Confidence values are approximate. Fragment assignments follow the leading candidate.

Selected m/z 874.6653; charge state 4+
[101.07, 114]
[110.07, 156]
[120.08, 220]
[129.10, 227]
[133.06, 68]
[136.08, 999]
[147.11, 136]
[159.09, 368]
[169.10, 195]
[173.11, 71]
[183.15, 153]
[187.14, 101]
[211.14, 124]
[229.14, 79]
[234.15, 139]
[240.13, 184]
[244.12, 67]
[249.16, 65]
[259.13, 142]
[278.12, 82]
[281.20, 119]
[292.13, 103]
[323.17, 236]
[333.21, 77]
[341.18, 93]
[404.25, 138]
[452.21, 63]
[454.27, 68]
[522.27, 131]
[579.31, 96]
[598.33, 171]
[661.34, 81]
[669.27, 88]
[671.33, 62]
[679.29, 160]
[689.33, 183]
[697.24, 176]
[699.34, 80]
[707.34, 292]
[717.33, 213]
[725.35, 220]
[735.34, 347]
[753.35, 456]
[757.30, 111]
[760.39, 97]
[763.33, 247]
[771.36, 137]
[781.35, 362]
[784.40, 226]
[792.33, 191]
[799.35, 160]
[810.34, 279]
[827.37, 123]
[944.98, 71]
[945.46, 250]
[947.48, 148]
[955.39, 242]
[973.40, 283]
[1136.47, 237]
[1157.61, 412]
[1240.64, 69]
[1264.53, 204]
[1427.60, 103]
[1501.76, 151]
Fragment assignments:
m/z 147.11: y1
m/z 234.15: y2
m/z 333.21: y3
m/z 404.25: y4
m/z 598.33: y6
m/z 784.40: y7
m/z 947.48: y8
m/z 1157.61: y10
m/z 579.31: y10(2+)
m/z 1501.76: y13
m/z 810.34: b6
m/z 973.40: b7
m/z 1136.47: b8
m/z 1264.53: b9
m/z 1427.60: b10
m/z 522.27: y9-NH3(2+)
m/z 1240.64: y11-H2O
m/z 792.33: b6-H2O
m/z 955.39: b7-H2O
m/z 183.15: int(PL-CO)
m/z 211.14: int(PL)
m/z 292.13: int(YQ)
m/z 341.18: int(PAAT)
m/z 454.27: int(PAATI)
m/z 101.07: immonium Q
m/z 110.07: immonium H
m/z 136.08: immonium Y
m/z 159.09: immonium W
Best match: EEDWHLYYQYNPAATIWGTPLYWGHAVSK
Certainty: 99%
PTMs: none
Elemental formula: C167H223N39O45
Error: -1.1 ppm
Precursor neutral mass: 3494.632 Da

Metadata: Digestion protease: trypsin.